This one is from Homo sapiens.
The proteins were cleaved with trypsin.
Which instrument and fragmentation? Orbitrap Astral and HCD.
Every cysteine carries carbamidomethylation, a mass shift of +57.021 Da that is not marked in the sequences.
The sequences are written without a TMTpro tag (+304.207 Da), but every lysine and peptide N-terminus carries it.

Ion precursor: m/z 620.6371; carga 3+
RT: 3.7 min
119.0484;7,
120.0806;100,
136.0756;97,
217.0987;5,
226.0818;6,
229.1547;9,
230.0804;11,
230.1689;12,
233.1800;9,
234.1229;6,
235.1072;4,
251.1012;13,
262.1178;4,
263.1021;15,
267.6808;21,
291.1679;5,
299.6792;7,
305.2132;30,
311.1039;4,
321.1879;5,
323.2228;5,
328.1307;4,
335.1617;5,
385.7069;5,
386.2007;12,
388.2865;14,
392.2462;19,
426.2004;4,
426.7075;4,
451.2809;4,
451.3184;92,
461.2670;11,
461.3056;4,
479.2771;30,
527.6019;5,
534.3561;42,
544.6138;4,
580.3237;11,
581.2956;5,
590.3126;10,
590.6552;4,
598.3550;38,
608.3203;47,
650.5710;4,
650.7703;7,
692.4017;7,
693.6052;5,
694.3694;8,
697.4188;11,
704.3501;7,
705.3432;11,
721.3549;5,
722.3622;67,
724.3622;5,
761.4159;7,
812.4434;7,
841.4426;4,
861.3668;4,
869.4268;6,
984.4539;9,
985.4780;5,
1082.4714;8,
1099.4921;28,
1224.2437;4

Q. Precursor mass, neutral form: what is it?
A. With 1.00728 as the proton mass, (m/z − 1.00728) × 3 = 1858.889 Da.

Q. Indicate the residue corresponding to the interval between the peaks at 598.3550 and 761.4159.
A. The residue matching the gap of 163.0609 is tyrosine (Y), residue mass 163.0633.

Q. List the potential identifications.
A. SSENFDDYM(+15.99)K (almost certain)

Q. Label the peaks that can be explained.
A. imm. F at 120.0806, imm. Y at 136.0756, y1 at 451.3184, b4 at 722.3622, b3 at 608.3203, y2-CH4SO at 534.3561, y2 at 598.3550, tag ion at 305.2132, b2 at 479.2771, b7 at 1099.4921, y2-CH4SO(2+) at 267.6808, b1 at 392.2462, int FD at 263.1021, y3-CH4SO at 697.4188, b4-NH3 at 705.3432, b2-H2O at 461.2670, a3 at 580.3237, b3-H2O at 590.3126, b6 at 984.4539, b7-NH3 at 1082.4714, a4 at 694.3694, b4-H2O at 704.3501, y4-CH4SO at 812.4434, y2(2+) at 299.6792, y3 at 761.4159, int NF-CO at 234.1229, b5 at 869.4268, y2-NH3(2+) at 291.1679, int YM(+15.99) at 311.1039, int FD-CO at 235.1072, a2 at 451.2809, int NF at 262.1178

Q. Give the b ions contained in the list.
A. b1, b2, b3, b4, b5, b6 and b7.

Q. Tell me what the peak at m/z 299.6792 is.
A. The annotation at m/z 299.6792 is y2(2+), which stands for the last 2 residues (MK), charge 2+.